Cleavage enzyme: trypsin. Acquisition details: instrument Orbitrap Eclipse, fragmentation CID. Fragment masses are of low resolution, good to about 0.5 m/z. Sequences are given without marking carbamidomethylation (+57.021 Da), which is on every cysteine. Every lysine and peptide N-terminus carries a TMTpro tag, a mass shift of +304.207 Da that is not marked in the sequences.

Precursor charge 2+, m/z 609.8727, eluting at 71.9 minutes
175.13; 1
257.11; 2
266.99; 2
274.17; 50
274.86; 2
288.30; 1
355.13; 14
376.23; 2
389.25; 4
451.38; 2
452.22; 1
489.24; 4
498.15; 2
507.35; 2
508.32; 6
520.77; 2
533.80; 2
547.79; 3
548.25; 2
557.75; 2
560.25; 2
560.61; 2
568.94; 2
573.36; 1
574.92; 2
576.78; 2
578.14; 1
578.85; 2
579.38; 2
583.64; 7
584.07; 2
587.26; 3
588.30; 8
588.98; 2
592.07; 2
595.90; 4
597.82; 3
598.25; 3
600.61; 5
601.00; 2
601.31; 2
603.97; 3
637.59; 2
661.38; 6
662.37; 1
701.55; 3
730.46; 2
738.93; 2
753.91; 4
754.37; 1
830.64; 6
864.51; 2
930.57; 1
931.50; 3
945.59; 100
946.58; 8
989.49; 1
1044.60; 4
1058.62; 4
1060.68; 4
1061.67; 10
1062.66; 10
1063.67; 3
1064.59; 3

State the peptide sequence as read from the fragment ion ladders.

Neutral mass 1217.731 Da (precursor m/z 609.8727, 2+).

y series, read from the C-terminus, starting from water plus a proton (19.018):
y1 175.13: +156.11 = R
y2 274.17: +99.04 = V
y3 389.25: +115.08 = D
y? 730.46: +341.21 = a stretch of undetermined residues
From the last y ion to the intact peptide (MH+): 488.28 = a gap (could be A + L/I, or P + S, after taking off the terminal +304.21, in either order)

Reading the b ions from the N-terminus, with a proton (1.007) as the start:
b1 376.23: +375.22 = A with the terminal +304.21
b2 489.24: +113.01 = L/I
b3 588.30: +99.06 = V
b4 701.55: +113.25 = L/I
b5 830.64: +129.09 = E
b6 945.59: +114.95 = D
b7 1044.60: +99.01 = V
Delta mass, final b ion to full peptide (MH+ minus water): 156.13 = R

Peptide match ALVLEDVR; calc. mass 1217.730 Da. The ladders do not distinguish L from I.

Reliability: firm
Interpreted peaks:
m/z 945.59: b6
m/z 274.17: y2
m/z 946.58: b6 isotope
m/z 588.30: b3
m/z 830.64: b5
m/z 389.25: y3
m/z 489.24: b2
m/z 1044.60: b7
m/z 701.55: b4
m/z 376.23: b1
m/z 730.46: y6
m/z 601.00: precursor-H2O²⁺
m/z 175.13: y1